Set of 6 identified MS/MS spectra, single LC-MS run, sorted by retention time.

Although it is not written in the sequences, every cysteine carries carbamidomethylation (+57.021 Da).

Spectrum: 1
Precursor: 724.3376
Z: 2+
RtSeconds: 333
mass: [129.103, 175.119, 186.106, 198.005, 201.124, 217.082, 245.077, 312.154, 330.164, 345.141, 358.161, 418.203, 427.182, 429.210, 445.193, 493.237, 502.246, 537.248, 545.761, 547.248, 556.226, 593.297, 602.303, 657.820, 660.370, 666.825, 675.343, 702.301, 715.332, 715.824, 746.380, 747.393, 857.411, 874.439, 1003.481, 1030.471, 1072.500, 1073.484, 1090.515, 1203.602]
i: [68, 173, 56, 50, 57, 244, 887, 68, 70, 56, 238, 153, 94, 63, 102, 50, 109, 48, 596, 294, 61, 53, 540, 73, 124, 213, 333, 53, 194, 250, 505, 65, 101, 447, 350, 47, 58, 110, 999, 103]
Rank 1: DEISEQAKENER
Conf.: very strong
Molecular formula: C57H94N18O26 | Bonds covered: 10 of 11 | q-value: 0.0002
Labelled peaks: y1 175.12, internal-IS 201.12, a2 217.08, b2 245.08, a3 330.16, internal-SEQ 345.14, b3 358.16, y3 418.20, b4-H2O 427.18, y7-NH3^2 429.21, b4 445.19, y8-H2O^2 493.24, y8^2 502.25, y9-NH3^2 537.25, y9^2 545.76, y4 547.25, b5-H2O 556.23, y10-H2O^2 593.30, y10^2 602.30, y11-H2O^2 657.82, y11^2 666.83, y5 675.34, b6 702.30, prec-H2O^2 715.33, prec-NH3^2 715.82, y6 746.38, y7-NH3 857.41, y7 874.44, y8 1003.48, b9 1030.47, y9-H2O 1072.50, y9-NH3 1073.48, y9 1090.52, y10 1203.60

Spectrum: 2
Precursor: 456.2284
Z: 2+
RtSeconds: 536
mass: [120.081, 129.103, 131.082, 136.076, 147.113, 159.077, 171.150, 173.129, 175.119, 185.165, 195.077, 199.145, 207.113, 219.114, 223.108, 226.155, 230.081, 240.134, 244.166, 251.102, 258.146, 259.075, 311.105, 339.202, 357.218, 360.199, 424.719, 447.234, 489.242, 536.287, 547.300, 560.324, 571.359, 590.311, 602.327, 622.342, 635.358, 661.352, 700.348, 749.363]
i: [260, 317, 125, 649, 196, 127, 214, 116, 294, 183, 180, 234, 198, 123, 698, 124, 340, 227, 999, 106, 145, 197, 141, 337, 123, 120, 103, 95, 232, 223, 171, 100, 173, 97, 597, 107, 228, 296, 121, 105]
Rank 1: SAMTSLSSK
Conf.: strong
Molecular formula: C36H66N10O15S | Bonds covered: 3 of 8 | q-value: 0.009
Labelled peaks: y1-H2O 129.10, a2 131.08, y1 147.11, b2 159.08, y6 622.34

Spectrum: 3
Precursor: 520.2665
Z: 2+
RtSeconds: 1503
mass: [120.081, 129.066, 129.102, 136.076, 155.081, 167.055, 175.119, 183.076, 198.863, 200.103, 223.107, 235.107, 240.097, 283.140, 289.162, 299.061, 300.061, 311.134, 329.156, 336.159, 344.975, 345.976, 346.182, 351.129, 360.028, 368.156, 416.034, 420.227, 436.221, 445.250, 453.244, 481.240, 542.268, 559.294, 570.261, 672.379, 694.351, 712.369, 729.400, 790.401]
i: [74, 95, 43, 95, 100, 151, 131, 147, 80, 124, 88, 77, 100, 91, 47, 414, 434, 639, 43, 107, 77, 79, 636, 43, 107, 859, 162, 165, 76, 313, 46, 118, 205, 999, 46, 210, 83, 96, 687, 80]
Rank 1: [Gln->pyro-Glu]-QAQGLNVGNR
Conf.: very strong
Molecular formula: C42H70N16O15 | Bonds covered: 8 of 9 | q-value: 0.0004
Labelled peaks: a2 155.08, y1 175.12, b2 183.08, internal-AQ 200.10, a3 283.14, y2 289.16, b3 311.13, y3-NH3 329.16, y3 346.18, b4-NH3 351.13, b4 368.16, y4 445.25, a5 453.24, b5 481.24, y5-NH3 542.27, y5 559.29, y6 672.38, b7 694.35, y7-NH3 712.37, y7 729.40

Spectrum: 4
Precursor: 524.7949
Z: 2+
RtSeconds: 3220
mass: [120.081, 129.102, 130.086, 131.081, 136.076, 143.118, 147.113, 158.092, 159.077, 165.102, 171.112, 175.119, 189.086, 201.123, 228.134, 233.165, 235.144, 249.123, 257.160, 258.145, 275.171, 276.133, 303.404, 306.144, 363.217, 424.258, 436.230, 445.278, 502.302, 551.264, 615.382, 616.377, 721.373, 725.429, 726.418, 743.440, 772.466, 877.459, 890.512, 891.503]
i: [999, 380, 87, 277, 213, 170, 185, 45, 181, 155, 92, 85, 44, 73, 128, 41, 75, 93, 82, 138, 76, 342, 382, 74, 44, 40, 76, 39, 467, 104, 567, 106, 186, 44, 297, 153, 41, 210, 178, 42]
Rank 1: SAFQLGGIQK
Conf.: very strong
Molecular formula: C47H77N13O14 | Bonds covered: 7 of 9 | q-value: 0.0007
Labelled peaks: immonium F 120.08, y1-H2O 129.10, y1-NH3 130.09, a2 131.08, internal-LG-CO 143.12, y1 147.11, b2 159.08, internal-LG 171.11, internal-LGG 228.13, y2-H2O 257.16, y2-NH3 258.15, y2 275.17, internal-FQ 276.13, b3 306.14, y4 445.28, y5 502.30, y6 615.38, y7-NH3 726.42, y7 743.44, y8 890.51

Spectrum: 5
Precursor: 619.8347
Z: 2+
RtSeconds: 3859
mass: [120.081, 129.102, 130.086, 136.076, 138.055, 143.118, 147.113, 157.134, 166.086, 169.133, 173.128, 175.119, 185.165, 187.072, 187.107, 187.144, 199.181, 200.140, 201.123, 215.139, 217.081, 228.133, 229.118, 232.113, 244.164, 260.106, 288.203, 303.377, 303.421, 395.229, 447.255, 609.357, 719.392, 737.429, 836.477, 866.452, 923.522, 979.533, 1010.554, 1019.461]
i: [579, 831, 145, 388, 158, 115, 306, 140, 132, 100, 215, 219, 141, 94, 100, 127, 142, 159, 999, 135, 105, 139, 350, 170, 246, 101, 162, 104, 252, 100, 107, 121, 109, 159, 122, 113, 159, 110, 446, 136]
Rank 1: DLSSVQTLFTK
Conf.: very strong
Molecular formula: C55H91N13O19 | Bonds covered: 6 of 10 | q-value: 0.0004
Labelled peaks: immonium F 120.08, y1-H2O 129.10, y1-NH3 130.09, y1 147.11, internal-SV 187.11, internal-TL-CO 187.14, internal-VQ-CO 200.14, a2 201.12, internal-TL 215.14, internal-VQ 228.13, b2 229.12, y3 395.23, y5 609.36, y6 737.43, y8 923.52, y9 1010.55

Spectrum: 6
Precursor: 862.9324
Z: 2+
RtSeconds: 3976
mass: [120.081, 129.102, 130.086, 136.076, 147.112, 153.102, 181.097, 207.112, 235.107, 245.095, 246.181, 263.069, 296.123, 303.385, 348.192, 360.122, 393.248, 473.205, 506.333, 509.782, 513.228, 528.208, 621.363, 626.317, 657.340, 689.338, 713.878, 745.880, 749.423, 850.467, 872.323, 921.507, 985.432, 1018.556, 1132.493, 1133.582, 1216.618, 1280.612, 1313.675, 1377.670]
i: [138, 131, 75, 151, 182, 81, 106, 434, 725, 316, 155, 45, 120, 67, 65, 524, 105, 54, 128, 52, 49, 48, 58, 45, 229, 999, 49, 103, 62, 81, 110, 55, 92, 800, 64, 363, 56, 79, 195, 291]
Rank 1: AYLPM[Oxidation]DPATQDLFVK
Conf.: very strong
Molecular formula: C79H121N17O24S | Bonds covered: 13 of 14 | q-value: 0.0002
Labelled peaks: immonium F 120.08, y1-H2O 129.10, y1-NH3 130.09, immonium Y 136.08, y1 147.11, a2 207.11, b2 235.11, internal-PM[Oxidation] 245.10, y2 246.18, internal-M[Oxidation]D 263.07, b3 348.19, internal-PM[Oxidation]D 360.12, y3 393.25, internal-LPM[Oxidation]D 473.21, y4 506.33, y9^2 509.78, internal-PATQD 513.23, internal-PM[Oxidation]DPA 528.21, y5 621.36, internal-PATQDL 626.32, y12-CH4SO^2 657.34, y12^2 689.34, y13-CH4SO^2 713.88, y13^2 745.88, y6 749.42, y7 850.47, y8 921.51, y9 1018.56, y10 1133.58, y11-CH4SO 1216.62, y11 1280.61, y12-CH4SO 1313.68, y12 1377.67

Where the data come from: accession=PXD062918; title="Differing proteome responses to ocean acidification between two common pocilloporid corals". The sample under study is from Stylophora pistillata. The study asks how two pocilloporid corals, Stylophora pistillata and Pocillopora damicornis, adjust their proteomes to ocean acidification. Colonies were kept for about two months in seawater at control (~480 ppm), moderate (~940 ppm) or high (~2800 ppm) pCO2, and whole-body tissue was analysed by label-free quantitative proteomics with three or more replicates per species and treatment. Sample conditions: material: whole body tissue; treatment: seawater pCO2 ~480 ppm (control); time: 62 days; medium: seawater at 28 C; method: Q Exactive HF, label-free. Protease: trypsin. Fragmentation was done with HCD.